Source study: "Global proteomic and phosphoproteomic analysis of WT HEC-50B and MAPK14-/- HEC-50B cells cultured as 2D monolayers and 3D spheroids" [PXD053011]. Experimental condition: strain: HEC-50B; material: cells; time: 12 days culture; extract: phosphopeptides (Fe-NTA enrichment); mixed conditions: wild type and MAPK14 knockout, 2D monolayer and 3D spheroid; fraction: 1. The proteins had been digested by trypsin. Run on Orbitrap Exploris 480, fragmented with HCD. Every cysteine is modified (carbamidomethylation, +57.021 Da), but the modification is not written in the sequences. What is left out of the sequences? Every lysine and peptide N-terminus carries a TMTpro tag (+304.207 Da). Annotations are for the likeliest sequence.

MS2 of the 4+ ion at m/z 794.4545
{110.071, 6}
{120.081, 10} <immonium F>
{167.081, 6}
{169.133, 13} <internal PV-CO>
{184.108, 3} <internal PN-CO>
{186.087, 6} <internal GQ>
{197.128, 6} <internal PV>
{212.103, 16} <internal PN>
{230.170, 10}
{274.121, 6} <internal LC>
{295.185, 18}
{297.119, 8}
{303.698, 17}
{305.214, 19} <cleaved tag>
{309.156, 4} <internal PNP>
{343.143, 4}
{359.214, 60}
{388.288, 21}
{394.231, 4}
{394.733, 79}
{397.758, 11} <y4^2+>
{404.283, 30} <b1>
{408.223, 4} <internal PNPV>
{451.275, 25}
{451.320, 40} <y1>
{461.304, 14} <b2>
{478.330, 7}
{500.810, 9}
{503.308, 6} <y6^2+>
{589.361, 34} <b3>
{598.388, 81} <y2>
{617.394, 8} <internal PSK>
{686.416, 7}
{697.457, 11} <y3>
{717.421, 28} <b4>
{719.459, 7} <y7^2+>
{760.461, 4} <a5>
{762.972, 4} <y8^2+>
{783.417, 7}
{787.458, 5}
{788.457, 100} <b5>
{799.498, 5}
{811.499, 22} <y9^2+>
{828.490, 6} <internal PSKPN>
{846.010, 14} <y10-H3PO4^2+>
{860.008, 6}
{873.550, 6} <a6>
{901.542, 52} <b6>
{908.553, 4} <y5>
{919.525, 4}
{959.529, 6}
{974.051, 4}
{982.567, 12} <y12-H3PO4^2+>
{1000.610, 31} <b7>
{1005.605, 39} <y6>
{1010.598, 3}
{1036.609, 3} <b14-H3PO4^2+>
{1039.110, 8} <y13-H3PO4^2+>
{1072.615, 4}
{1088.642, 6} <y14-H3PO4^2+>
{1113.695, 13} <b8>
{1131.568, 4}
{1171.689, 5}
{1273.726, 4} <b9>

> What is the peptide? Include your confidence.
VGQQAIVLCIS(+79.97)PSKPNPVFK - very strong